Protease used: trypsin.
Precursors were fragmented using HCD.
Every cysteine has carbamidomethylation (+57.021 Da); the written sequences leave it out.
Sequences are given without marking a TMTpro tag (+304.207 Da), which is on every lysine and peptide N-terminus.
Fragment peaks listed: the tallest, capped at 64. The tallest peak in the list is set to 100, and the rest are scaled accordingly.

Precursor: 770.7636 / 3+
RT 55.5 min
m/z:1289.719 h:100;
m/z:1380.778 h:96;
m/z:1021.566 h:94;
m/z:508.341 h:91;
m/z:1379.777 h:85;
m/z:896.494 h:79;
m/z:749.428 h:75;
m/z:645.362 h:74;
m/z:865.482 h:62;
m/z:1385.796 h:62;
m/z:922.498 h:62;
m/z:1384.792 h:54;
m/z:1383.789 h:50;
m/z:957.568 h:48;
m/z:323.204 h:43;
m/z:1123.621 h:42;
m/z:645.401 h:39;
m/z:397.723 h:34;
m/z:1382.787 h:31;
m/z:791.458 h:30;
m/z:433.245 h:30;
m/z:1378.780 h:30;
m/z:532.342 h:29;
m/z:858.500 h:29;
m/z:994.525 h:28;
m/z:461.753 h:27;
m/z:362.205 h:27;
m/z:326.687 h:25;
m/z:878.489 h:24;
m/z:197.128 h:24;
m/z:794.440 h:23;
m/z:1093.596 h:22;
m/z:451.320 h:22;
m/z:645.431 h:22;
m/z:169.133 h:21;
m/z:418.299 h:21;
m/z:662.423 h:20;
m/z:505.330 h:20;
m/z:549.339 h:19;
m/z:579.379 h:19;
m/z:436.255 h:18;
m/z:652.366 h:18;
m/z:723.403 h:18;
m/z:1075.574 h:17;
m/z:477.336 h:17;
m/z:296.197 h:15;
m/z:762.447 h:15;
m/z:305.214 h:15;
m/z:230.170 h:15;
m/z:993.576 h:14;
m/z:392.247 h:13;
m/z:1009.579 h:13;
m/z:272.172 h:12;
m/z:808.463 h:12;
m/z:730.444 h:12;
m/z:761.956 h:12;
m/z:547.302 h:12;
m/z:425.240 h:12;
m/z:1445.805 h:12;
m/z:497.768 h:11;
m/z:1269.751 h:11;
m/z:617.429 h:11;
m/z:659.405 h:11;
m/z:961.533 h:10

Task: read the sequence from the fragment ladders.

Precursor: m/z 770.7636; charge: 3+; neutral mass: 2309.269 Da.

y-ion series, C-terminus onward, starting at 19.018 (water plus a proton):
y1 451.320: +432.302 = K(+304.21)
y2 508.341: +57.021 = G
y3 645.401: +137.060 = H
y4 808.463: +163.062 = Y
y? 994.525: +186.062 = possibly W, or A + D, or E + G
y? 1093.596: +99.071 = V
y? 1289.719: +196.123 = possibly P + V
MH+ exceeds the last y ion by 1020.56, corresponding to residues not identified by this step

b ions: N-terminus first, starting mass one proton (1.007):
b1 392.247: +391.240 = S with the terminal +304.21
b2 505.330: +113.083 = L/I
b3 652.366: +147.036 = M(+15.99)
b4 723.403: +71.037 = A
b5 794.440: +71.037 = A
b6 865.482: +71.042 = A
b7 922.498: +57.016 = G
b8 1021.566: +99.068 = V
b? 1445.805: +424.239 = residues not identified by this step

The complement of y 994.525 lies 129.05 from b 1445.805: E
The complement of y 808.463 lies 57.02 from b 1445.805: G

Together the steps give SLM[+15.9949]AAAGV(196.123 Da)VEGYHGK, with each open stretch written as its mass. I and L are not distinguished.

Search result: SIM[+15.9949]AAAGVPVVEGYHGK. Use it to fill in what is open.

Gap 196.123 -> PV (196.121)
Calculated mass 2309.270 Da; observed 2309.269 Da.

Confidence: high, 99%
Fragment assignments:
VP-CO internal 169.13
VP internal 197.13
VPV internal 296.20
tag ion 305.21
y3 2+ 323.20
b1 392.25
PVVE internal 425.24
y5 2+ 433.25
y1 451.32
a2 477.34
y6 2+ 497.77
b2 505.33
y2 508.34
y7 2+ 547.30
y9 2+ 645.36
y3 645.40
b3 652.37
b4-CH4SO 659.41
b4 723.40
b5-CH4SO 730.44
precursor-CH4SO 3+ 749.43
b5 794.44
y4 808.46
b7-CH4SO 858.50
b6 865.48
b7 922.50
b8-CH4SO 957.57
a8 993.58
y6 994.53
b8 1021.57
y7 1093.60
y9 1289.72
b12 1445.81